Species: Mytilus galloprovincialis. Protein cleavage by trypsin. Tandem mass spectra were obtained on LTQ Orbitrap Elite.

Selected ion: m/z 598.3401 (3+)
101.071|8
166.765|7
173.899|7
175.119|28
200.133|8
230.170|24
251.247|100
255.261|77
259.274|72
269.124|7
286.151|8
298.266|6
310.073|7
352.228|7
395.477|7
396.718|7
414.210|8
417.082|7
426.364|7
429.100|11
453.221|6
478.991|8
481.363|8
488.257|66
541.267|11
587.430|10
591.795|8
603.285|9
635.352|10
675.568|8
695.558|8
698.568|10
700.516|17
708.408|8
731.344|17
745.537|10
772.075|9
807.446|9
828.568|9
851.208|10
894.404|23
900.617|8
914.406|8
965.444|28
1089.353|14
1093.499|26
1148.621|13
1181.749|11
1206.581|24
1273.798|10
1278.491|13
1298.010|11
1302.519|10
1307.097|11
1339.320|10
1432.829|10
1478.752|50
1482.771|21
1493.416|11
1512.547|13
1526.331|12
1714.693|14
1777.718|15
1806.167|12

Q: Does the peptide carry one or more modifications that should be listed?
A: Yes, a TMT 6/10/11-plex tag on the N-terminus and a TMT 6/10/11-plex tag on K1.

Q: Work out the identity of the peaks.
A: y1 +R = 175.119, y4 +GQQ = 488.257, y5 +D = 603.285, y6 +Q = 731.344, y7 +Y = 894.404, y8 +A = 965.444, y9 +Q = 1093.499, y10 +L = 1206.581, b1 +(tmt)-K(tmt) = 587.430, b2 +L = 700.516, b3 +Q = 828.568, y2-17 = 286.151, y3-17 = 414.210, imm. Q = 101.071, intact tag = 230.170

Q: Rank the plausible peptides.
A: {"(tmt)-K(tmt)LQAYQDGQQR": "99%"}